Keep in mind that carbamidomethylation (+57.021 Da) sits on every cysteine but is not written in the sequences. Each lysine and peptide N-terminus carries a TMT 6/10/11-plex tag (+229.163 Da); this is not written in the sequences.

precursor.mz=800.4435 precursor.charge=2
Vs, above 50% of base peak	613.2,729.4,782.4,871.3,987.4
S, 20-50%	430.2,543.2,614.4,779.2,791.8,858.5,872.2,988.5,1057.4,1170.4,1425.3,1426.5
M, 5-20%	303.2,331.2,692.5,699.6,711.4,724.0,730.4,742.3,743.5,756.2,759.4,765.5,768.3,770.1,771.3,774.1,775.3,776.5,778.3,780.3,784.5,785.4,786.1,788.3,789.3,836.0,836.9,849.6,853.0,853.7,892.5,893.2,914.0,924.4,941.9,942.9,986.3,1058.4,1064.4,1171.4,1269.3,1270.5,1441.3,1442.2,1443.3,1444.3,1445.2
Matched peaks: y5 (613.2), y6 +E (742.3), y7 +E (871.3), y8 +D (986.3), y9 +A (1057.4), y10 +L (1170.4), y11 +V (1269.3), b1 +T (331.2), b2 +V (430.2), b3 +L (543.2), b5 +AD (729.4), b6 +E (858.5), b7 +E (987.4), b5-H2O (711.4), a1 (303.2), precursor-H2O++ (791.8), b5 isotope (730.4), y7 isotope (872.2), b7 isotope (988.5), y9 isotope (1058.4), y10 isotope (1171.4), y11 isotope (1270.5)
Proposed sequence: TVLADEEPLLDR
How sure: 99%
Mods: only the fixed ones | Calculated mass: 1598.8718 Da | Backbone bonds with an ion: 7 of 11 | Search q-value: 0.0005 | Source protein: Diacylglycerol kinase theta (Dgkq, Q6P5E8) | Protein positions: 451-462 | Observed mass: 1598.872 Da

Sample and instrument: Species listed for the study: Homo sapiens and Mus musculus. Sample details: material: hippocampus; tmt channels: Ubqln2 knockout and wild type littermates mixed; method: TMT10-plex SPS-MS3, Orbitrap Fusion; fraction: 7. The digestion used trypsin. The technique used to fragment the peptides was CID. Fragment masses are of low resolution, good to about 0.5 m/z.